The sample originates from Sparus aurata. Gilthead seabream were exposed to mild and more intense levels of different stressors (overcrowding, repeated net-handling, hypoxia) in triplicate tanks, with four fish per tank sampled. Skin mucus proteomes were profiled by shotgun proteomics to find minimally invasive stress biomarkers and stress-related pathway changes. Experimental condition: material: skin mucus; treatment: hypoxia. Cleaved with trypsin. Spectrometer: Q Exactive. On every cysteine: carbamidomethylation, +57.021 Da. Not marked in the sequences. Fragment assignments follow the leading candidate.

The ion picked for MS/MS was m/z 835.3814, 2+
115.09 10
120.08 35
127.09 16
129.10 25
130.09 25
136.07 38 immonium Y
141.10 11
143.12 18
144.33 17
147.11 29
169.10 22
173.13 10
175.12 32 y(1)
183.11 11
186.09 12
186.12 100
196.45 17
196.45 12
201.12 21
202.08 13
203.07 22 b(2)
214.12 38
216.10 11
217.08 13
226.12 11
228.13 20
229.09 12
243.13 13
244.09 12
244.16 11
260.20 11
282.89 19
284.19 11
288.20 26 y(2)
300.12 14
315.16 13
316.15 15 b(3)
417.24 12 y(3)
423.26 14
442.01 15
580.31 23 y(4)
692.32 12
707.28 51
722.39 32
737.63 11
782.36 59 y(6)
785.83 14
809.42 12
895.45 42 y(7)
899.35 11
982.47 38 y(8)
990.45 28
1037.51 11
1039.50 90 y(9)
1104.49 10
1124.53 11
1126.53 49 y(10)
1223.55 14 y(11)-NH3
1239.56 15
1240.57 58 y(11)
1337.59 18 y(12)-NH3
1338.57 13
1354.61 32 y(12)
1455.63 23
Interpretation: SDLNNSGSLSDYELR
How sure: good, 90%
Could also be: none in contention
Error: -6.5 ppm | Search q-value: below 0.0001 | Protein match: Calpain-1 catalytic subunit-like (LOC115594561, A0A671TZG3) | Location: 636-650 | Taxon: Sparus aurata | Residues the ladder does not order: S1-D2, S10-D11